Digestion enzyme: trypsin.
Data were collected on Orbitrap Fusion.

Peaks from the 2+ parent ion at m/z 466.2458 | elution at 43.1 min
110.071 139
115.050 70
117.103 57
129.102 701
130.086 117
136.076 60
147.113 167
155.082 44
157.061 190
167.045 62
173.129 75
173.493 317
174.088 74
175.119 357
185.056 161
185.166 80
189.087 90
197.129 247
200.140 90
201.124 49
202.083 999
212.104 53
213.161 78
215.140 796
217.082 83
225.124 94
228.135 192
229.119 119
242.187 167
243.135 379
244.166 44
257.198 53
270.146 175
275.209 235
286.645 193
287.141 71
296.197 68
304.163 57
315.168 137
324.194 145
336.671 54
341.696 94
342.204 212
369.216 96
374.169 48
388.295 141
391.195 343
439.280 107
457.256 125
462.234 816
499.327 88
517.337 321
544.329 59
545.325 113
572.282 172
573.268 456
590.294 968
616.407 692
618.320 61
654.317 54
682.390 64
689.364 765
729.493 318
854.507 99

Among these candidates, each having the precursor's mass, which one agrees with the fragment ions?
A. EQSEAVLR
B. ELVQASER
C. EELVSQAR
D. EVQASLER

B = ELVQASER. b and y ions that find a matching peak: 1 for A, 8 for B, 1 for C and 3 for D.

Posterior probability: 0.99
Peak identities: 590.29 [y5], 462.23 [y4], 215.14 [a2], 689.36 [y6], 573.27 [y5-NH3], 243.14 [b2], 175.12 [y1], 391.20 [y3], 342.20 [b3], 286.65 [y5-H2O++], 228.14 [int(VQ)], 572.28 [y5-H2O], 324.19 [b3-H2O], 225.12 [b2-H2O], 200.14 [int(VQ-CO)], 189.09 [int(SE-CO)], 217.08 [int(SE)], 185.17 [int(LV-CO)], 213.16 [int(LV)], 304.16 [y2], 336.67 [y6-NH3++], 374.17 [y3-NH3]
Likely also present: SNIVELKK (2+), giving 147.11 [y1], 202.08 [b2], 275.21 [y2], 315.17 [b3], 388.30 [y3], 517.34 [y4], 616.41 [y5], 729.49 [y6]